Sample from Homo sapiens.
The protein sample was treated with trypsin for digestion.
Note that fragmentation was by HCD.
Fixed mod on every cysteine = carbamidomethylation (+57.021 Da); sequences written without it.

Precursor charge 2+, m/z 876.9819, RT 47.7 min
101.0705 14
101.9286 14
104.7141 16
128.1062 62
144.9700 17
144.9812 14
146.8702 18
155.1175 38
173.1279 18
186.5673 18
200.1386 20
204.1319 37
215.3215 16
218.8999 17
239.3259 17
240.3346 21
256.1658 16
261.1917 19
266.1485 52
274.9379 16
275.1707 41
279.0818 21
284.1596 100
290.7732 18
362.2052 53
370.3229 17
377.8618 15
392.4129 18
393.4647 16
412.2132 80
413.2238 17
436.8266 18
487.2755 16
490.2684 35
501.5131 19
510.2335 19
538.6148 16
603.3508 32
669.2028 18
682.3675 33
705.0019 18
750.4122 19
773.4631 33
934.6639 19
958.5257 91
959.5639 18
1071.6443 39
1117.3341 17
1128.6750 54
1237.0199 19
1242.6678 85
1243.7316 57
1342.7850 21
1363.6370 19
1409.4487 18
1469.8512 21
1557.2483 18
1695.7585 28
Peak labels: 101.07 Imm-Q, 128.11 a1, 204.13 y2, 256.17 a2, 266.15 b2-H2O, 275.17 y3, 284.16 b2, 362.21 y4, 412.21 b3, 490.27 y5, 603.35 y6, 773.46 y8, 958.53 y10, 1242.67 y13
Candidate: [Acetyl]-LQQVNGLGQGLIQSAGK (0.99)
Modifications: acetylation on the N-terminus; Formula: C75H129N23O25; Mass error: -2.1 ppm; Bonds covered: 10 of 16; Precursor neutral mass: 1751.949 Da